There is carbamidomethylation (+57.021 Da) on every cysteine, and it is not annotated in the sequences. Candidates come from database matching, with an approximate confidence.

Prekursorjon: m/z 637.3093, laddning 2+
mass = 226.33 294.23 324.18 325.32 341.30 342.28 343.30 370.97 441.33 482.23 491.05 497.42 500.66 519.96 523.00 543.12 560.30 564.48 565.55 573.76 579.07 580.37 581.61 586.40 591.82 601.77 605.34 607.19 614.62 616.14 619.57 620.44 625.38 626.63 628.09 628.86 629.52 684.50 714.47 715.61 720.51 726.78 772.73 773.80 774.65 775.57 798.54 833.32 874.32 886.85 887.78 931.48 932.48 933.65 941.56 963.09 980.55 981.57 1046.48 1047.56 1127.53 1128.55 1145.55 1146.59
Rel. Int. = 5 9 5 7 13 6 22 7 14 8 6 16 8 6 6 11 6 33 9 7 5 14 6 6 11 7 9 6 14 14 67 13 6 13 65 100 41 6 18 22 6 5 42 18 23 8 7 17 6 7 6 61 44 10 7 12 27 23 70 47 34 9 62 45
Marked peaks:
ion	m/z
y2	294.23
b3-H2O	325.32
b3	343.30
y3	441.33
b5	560.30
b9++ or y9-H2O++	564.48
prec-H2O++	628.09
y5	714.47
b7	833.32
y6	874.32
y7	931.48
y7 isotope	932.48
b8	980.55
y8	1046.48
y8 isotope	1047.56
b9	1127.53
y9	1145.55
y9 isotope	1146.59
Peptide: KVDGCCIFFK (99%)
Calculated monoisotopic mass: 1272.5995 Da; Mass error: +3.6 ppm; Matched intensity: 47%; Bond coverage: 8 of 9; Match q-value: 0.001; Organism: Saccharomyces cerevisiae

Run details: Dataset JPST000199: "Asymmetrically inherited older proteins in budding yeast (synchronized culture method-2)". The biological source of the sample is Saccharomyces cerevisiae. The sample: run type: fraction series; material: daughter cells; time: one synchronized cell cycle from virgin G1 cells; fraction: 22. Digest: trypsin. Instrument for these spectra: LTQ Orbitrap. Fragments were measured at unit resolution, so match them within 0.5 m/z.